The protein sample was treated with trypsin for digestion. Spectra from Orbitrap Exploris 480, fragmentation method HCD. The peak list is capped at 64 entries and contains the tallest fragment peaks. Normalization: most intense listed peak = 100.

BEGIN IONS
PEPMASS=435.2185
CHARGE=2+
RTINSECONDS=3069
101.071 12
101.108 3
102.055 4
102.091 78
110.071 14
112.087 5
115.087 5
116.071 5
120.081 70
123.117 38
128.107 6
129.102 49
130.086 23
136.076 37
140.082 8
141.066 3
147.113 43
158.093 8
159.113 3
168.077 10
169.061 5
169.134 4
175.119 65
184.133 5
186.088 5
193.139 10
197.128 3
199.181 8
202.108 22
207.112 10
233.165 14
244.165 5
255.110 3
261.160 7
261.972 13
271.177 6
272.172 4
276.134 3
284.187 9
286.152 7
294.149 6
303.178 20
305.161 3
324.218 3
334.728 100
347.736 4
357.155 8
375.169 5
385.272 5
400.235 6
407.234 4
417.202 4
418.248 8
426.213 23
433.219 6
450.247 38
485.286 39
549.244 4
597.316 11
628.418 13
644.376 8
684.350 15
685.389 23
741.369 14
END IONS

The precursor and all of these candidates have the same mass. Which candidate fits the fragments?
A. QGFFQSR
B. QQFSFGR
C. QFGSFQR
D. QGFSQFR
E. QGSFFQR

Option E. The b and y ions that match come to 4 for A, 2 for B, 5 for C, 5 for D and 7 for E.

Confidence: near certain
Peak assignments:
101.07,a1
112.09,R-NH3 immonium
120.08,F immonium
158.09,a2
168.08,b2-H2O
169.06,b2-NH3
175.12,y1
186.09,b2
255.11,b3-H2O
286.15,y2-NH3
303.18,y2
426.21,p-H2O^2+
433.22,y3-NH3
450.25,y3
549.24,b5-H2O
597.32,y4
684.35,y5
741.37,y6